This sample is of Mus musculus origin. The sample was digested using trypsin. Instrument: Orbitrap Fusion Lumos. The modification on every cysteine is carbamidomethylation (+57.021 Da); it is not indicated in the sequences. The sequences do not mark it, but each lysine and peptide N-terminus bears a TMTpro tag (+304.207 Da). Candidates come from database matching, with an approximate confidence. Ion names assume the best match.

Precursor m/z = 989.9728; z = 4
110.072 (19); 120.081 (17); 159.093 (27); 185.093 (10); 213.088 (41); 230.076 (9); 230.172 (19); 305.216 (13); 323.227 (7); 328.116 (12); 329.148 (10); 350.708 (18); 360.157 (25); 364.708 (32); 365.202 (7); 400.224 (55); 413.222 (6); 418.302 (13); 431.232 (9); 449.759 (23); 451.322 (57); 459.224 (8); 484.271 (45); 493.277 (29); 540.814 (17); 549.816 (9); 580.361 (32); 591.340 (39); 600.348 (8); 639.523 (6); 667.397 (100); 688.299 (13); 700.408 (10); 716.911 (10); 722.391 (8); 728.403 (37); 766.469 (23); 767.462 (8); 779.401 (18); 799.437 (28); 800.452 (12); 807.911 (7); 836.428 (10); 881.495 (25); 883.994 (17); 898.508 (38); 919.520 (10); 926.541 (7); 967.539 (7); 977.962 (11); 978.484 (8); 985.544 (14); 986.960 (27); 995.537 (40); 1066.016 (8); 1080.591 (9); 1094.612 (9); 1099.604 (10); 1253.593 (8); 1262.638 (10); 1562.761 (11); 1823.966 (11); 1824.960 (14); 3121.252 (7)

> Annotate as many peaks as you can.
110.07 [imm. H] | 120.08 [imm. F] | 159.09 [imm. W] | 185.09 [DP-CO internal] | 213.09 [DP internal] | 305.22 [intact tag] | 328.12 [DPD internal] | 329.15 [VND internal] | 360.16 [PDF internal] | 364.71 [b5 2+] | 400.22 [b6 2+] | 449.76 [b7 2+] | 451.32 [y1] | 459.22 [PDFV internal] | 484.27 [b8-H2O 2+] | 493.28 [b8 2+] | 540.81 [b9-H2O 2+] | 549.82 [b9 2+] | 580.36 [y2] | 591.34 [b4] | 600.35 [b10 2+] | 667.40 [y3] | 688.30 [PDFVND internal] | 700.41 [a5] | 728.40 [b5] | 766.47 [y4] | 779.40 [b13 2+] | 799.44 [b6] | 807.91 [b14 2+] | 836.43 [b15 2+] | 881.50 [y5] | 898.51 [b7] | 967.54 [b8-H2O] | 977.96 [b18-H2O 2+] | 985.54 [b8] | 986.96 [b18 2+] | 995.54 [y6] | 1094.61 [y7]

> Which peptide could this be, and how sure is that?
{"ASAGHAVSITQDDGGADDWETDPDFVNDVSEK": "firm, 99%"}

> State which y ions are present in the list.
y1, y2, y3, y4, y5, y6 and y7.